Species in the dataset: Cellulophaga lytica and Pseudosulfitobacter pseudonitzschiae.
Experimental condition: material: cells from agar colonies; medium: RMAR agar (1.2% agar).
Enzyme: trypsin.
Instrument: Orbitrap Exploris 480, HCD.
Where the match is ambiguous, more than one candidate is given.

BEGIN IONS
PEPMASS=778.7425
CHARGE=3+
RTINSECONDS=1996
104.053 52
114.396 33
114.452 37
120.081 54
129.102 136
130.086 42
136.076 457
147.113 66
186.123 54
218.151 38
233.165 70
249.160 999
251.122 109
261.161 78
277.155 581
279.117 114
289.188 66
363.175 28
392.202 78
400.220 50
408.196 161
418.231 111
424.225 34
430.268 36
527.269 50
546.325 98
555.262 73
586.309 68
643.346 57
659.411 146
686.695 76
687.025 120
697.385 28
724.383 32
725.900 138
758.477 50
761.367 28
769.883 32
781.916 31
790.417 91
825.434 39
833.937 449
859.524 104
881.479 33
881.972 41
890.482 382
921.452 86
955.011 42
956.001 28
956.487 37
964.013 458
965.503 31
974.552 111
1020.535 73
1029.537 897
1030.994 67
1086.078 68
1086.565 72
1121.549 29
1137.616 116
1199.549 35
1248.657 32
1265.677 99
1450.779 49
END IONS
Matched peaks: 147.113 -> y1+ +K; 218.151 -> y2+ +A; 289.188 -> y3+ +A; 418.231 -> y4+ +E; 546.325 -> y5+ +K; 659.411 -> y6+ +L; 758.477 -> y7+ +V; 859.524 -> y8+ +T; 430.268 -> y8++; 974.552 -> y9+ +D; 1137.616 -> y10+ +Y; 1265.677 -> y11+ +Q; 697.385 -> y12++ +K; 1450.779 -> y13+ +G; 725.900 -> y13++; 790.417 -> y14++ +E; 833.937 -> y15++ +S; 890.482 -> y16++ +L; 964.013 -> y17++ +F; 1029.537 -> y18++ +M; 686.695 -> y18+++; 1086.078 -> y19++ +I; 724.383 -> y19+++; 277.155 -> b2+ +YI; 408.196 -> b3+ +M; 555.262 -> b4+ +F; 129.102 -> y1-H2O+; 130.086 -> y1-NH3+; 400.220 -> y4-H2O+; 1248.657 -> y11-NH3+; 881.479 -> y16-H2O++; 881.972 -> y16-NH3++; 955.011 -> y17-H2O++; 1020.535 -> y18-H2O++; 249.160 -> a2+; 527.269 -> a4+; 186.123 -> GK internal; 233.165 -> FL-CO internal; 251.122 -> MF-CO internal; 261.161 -> FL internal; 279.117 -> MF internal; 392.202 -> IMF internal; 104.053 -> imm(M); 120.081 -> imm(F); 136.076 -> imm(Y); 687.025 -> y18+++ iso1
Candidates:
#1 YIMFLSEGKQYDTVLKEAAK, near certain, 99%
Molecular formula: C107H168N24O32S
Precursor mass error: +3.4 ppm
Cleavages seen: 19 of 19
Protein: Redoxin domain protein (Celly_2267, F0RG96)
Position in protein: 411-430
Protein's organism: Cellulophaga lytica
Stretches of unproven order: none